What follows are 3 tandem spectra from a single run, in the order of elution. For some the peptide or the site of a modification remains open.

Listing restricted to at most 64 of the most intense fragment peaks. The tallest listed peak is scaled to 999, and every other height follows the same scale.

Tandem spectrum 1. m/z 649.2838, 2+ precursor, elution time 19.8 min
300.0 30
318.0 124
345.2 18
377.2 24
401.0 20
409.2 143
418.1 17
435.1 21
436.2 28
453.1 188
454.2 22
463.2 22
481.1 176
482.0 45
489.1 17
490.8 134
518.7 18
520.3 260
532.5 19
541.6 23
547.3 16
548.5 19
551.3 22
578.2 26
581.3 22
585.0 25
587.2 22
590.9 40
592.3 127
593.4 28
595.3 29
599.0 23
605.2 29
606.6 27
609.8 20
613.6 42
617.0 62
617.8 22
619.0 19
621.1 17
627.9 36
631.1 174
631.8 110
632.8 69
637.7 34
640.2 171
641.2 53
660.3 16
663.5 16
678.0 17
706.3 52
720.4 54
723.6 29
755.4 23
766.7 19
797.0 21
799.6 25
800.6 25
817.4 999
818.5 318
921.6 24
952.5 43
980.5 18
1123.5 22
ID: DSDYPGASQTTR
Estimated probability: 95%
Ions assigned:
- 300.0: b3-H2O
- 318.0: b3
- 377.2: y3
- 409.2: y8 2+
- 453.1: a4
- 463.2: b4-H2O
- 481.1: b4
- 482.0: b4 13C
- 490.8: y9 2+
- 578.2: b5
- 592.3: y5
- 593.4: y5 13C
- 640.2: prec-H2O 2+
- 706.3: b7
- 720.4: y7
- 817.4: y8
- 818.5: y8 13C
- 1123.5: b11

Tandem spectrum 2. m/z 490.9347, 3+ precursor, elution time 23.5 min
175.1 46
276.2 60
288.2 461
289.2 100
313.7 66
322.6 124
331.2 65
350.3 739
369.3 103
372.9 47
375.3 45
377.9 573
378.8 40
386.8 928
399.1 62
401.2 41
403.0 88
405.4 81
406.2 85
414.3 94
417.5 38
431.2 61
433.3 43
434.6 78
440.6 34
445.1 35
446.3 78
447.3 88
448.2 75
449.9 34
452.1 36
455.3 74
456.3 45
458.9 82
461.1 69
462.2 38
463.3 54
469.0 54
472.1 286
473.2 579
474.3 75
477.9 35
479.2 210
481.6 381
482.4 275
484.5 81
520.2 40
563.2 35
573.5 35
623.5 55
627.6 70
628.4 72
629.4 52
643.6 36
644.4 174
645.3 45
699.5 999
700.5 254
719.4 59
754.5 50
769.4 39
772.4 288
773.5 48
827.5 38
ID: ERGETAQPIAASIK
Estimated probability: 65%
Ions assigned:
- 322.6: b6 2+
- 350.3: y7 2+
- 377.9: b7-H2O 2+
- 386.8: b7 2+
- 405.4: y8-H2O 2+
- 414.3: y8 2+
- 449.9: y9 2+
- 472.1: b4
- 573.5: b5
- 644.4: b6
- 645.3: b6 13C
- 699.5: y7
- 700.5: y7 13C
- 772.4: b7
- 773.5: b7 13C
- 827.5: y8

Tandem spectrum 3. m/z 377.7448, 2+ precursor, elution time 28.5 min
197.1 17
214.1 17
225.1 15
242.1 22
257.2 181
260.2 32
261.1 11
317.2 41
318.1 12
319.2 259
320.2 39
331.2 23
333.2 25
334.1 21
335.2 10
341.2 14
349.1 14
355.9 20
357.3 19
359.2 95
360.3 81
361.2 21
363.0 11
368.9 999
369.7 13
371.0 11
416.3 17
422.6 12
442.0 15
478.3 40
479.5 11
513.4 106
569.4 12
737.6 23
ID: QIPGVLK
Estimated probability: 70%
Ions assigned:
- 242.1: b2
- 257.2: y5 2+
- 260.2: y2
- 359.2: y3
- 368.9: prec-H2O 2+
- 478.3: b5-NH3
- 513.4: y5

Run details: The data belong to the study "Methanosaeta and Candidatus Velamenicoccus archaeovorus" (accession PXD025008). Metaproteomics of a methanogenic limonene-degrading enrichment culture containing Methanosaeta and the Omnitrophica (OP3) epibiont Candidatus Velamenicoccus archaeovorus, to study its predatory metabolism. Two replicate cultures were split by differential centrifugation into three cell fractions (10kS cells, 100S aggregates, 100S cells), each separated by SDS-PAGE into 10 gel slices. Sample conditions: run type: fraction series; organism: Methanosaeta and Candidatus Velamenicoccus archaeovorus (enrichment culture); material: cells; medium: methanogenic medium with limonene as carbon source; fraction: gel slice 02. Enzyme: trypsin. Spectra were acquired by CID fragmentation; the instrument was LTQ Orbitrap Velos. Fragments were measured at unit resolution, so match them within 0.5 m/z.